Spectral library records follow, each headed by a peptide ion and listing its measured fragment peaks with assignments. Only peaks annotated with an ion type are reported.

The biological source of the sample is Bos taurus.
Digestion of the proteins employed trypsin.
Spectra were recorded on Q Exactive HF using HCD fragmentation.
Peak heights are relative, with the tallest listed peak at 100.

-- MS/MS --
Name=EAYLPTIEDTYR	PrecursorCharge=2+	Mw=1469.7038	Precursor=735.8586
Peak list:
  171.113: 13 "int PT-28"
  173.092: 6 "a2"
  175.119: 13 "y1"
  181.097: 18 "int PT-18"
  183.076: 5 "b2-18"
  199.108: 18 "int PT"
  201.087: 36 "b2"
  215.139: 3 "int TI"
  294.181: 18 "int LPT-18"
  312.191: 10 "int LPT"
  346.139: 9 "b3-18"
  364.151: 39 "b3"
  439.227: 6 "y3"
  497.745: 6 "y8(2+)"
  554.254: 4 "y4"
  683.303: 8 "y5"
  796.381: 7 "y6"
  897.427: 9 "y7"
  976.458: 4 "y8-18"
  994.483: 100 "y8"
  1107.569: 6 "y9"
  1270.617: 5 "y10"
Estimated confidence: very strong, 99%

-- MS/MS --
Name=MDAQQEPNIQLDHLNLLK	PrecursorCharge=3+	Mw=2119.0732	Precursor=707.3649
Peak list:
  147.113: 42 "y1"
  159.077: 14 "int DA-28"
  187.071: 19 "int DA"
  200.103: 29 "int AQ"
  200.140: 22 "int NI-28"
  212.103: 41 "int PN"
  219.080: 32 "a2"
  228.135: 27 "int NI"
  240.098: 23 "int QE-18"
  244.165: 26 "y4(2+)"
  247.075: 100 "b2"
  257.125: 20 "int QQ"
  258.109: 29 "int QE"
  260.198: 26 "y2"
  315.130: 15 "int DAQ"
  318.113: 48 "b3"
  325.186: 12 "int PNI"
  328.160: 14 "int AQQ"
  341.220: 11 "int LNL"
  446.171: 19 "b4"
  487.326: 15 "y4"
  709.410: 26 "y12(2+)"
  737.469: 22 "y6"
  852.496: 31 "y7"
  965.576: 36 "y8"
  1076.606: 16 "y9-17"
  1093.640: 18 "y9"
  1417.812: 30 "y12"
Estimated confidence: very strong, 99%

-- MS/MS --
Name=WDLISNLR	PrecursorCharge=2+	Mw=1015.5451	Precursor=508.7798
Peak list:
  159.092: 100 "Imm-W"
  175.119: 50 "y1"
  302.114: 46 "b2"
  489.277: 67 "y4"
  602.365: 54 "y5"
  715.450: 35 "y6"
  830.461: 42 "y7"
Estimated confidence: very strong, 99%